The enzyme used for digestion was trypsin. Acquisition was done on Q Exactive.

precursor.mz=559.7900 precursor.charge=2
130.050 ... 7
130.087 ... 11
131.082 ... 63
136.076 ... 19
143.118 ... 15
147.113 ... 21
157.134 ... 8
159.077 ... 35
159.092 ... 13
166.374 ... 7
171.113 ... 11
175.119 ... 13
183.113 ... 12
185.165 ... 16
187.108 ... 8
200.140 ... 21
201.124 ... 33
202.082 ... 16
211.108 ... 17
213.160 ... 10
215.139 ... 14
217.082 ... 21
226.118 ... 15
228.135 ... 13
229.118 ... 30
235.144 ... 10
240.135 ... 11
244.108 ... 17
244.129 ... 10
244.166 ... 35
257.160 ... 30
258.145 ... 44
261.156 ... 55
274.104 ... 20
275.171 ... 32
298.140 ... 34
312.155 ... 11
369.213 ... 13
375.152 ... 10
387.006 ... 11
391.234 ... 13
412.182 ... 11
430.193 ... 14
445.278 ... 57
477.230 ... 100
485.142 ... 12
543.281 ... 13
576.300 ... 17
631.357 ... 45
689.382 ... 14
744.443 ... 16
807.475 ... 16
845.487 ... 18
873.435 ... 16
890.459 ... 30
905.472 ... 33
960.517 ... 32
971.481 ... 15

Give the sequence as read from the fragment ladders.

Since the precursor at m/z 559.7900 has charge 2+, its neutral mass is 1117.565 Da.

Reading the y ions from the C-terminus, with water plus a proton (19.018) as the start:
y1 147.113: +128.095 = K
y2 261.156: +114.043 = N
y4 477.230: +216.074 = maybe D + T, or E + S; order not shown
y5 576.300: +99.070 = V
y6 689.382: +113.082 = L/I
y8 890.459: +201.077 = maybe N + S; order not shown
How far from the last y ion to MH+? 228.11 = maybe D + L/I, or E + V; order not shown

b ions, from the N-terminus, starting at a proton (1.007):
b1 130.050: +129.043 = maybe E
b2 229.118: +99.068 = V
b4 430.193: +201.075 = maybe N + S; order not shown
b5 543.281: +113.088 = L/I

The steps fix [129.043]V[201.075]LV[216.074]NK, where a mass stands for residues that they leave open. Any L could be I.

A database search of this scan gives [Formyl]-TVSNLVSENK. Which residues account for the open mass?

- [Formyl]-T: calculated 129.043, observed 129.043
- SN: calculated 201.075, observed 201.075
- SE: calculated 216.075, observed 216.074
Total: 1117.562 Da calculated, 1117.565 Da from the precursor.

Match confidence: 0.90
Annotation: 477.230 y4, 261.156 y2, 298.140 b3-H2O, 201.124 a2, 229.118 b2, 890.459 y8, 147.113 y1, 576.300 y5, 211.108 b2-H2O, 873.435 y8-NH3, 430.193 b4, 689.382 y6, 543.281 b5, 130.087 y1-NH3, 412.182 b4-H2O, 244.129 y2-NH3, 130.050 b1